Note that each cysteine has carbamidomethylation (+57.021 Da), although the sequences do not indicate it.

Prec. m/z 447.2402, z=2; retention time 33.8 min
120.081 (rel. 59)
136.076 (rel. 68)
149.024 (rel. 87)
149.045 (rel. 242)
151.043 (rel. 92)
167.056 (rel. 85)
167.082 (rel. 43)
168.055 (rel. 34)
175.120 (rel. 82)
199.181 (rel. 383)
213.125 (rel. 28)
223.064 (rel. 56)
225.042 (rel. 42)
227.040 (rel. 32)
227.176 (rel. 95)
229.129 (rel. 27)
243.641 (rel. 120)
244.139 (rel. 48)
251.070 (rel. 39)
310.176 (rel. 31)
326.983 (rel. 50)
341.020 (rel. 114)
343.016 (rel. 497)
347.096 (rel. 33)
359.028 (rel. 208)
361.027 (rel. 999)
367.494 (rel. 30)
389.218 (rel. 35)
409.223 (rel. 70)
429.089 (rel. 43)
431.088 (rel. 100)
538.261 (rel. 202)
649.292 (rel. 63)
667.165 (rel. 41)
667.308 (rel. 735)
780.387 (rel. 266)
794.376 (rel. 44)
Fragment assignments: imm(Y) (136.076), y1 (175.120), a2 (199.181), b2 (227.176), y2-NH3 (229.129), y3 (409.223), y4 (538.261), y5-H2O (649.292), y5 (667.308), y6 (780.387)
Rank 1: LLEEYAR, confident
Formula: C40H64N10O13
Calculated monoisotopic mass: 892.4654 Da
Mass error: +0.5 ppm
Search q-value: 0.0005

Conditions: The study's record names Lathyrus oleraceus and Aspergillus oryzae RIB40. The study asks how spore inoculum size affects solid-state fermentation of whole yellow pea by Aspergillus oryzae, grown for 7 days. Aqueous extracts of colonized peas from different inoculum sizes were compared by secretome proteomics, alongside enzyme assays, colonization, biomass loss and sporulation. Digested with trypsin. Acquisition was done on Orbitrap Exploris 480.